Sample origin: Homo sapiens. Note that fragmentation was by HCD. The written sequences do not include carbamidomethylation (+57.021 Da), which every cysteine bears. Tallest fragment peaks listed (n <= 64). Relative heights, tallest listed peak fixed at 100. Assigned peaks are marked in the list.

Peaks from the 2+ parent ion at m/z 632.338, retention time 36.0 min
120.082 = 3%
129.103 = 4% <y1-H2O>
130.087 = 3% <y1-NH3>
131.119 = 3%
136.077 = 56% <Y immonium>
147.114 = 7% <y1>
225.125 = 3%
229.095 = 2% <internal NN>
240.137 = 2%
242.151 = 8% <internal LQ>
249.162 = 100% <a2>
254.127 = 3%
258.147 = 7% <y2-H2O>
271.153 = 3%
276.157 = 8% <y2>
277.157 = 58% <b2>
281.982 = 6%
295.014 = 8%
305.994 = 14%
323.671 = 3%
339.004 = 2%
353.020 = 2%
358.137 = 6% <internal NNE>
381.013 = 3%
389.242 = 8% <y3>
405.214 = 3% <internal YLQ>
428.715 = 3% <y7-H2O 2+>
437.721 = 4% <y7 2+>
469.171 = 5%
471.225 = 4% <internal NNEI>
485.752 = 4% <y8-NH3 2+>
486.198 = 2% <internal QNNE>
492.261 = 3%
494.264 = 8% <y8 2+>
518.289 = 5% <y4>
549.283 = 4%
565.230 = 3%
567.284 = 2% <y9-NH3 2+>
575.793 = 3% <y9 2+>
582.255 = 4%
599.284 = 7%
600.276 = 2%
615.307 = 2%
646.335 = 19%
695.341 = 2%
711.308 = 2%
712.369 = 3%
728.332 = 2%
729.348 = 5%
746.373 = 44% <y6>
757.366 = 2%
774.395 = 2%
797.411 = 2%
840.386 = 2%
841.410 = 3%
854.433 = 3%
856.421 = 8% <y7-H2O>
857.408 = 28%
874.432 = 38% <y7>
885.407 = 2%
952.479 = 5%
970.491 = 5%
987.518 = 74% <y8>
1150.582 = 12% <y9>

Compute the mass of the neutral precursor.
1262.661 Da, from (m/z − 1.00728) × 2.

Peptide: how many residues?
Residues: 10.

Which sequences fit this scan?
LYLQNNEIEK
Assignment confidence: 0.99

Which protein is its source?
Osteomodulin (OMD, Q99983), residues 305 to 314.

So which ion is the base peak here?
You are looking at a2 at m/z 249.162, which corresponds to the first 2 residues (LY), charge 1+, minus CO.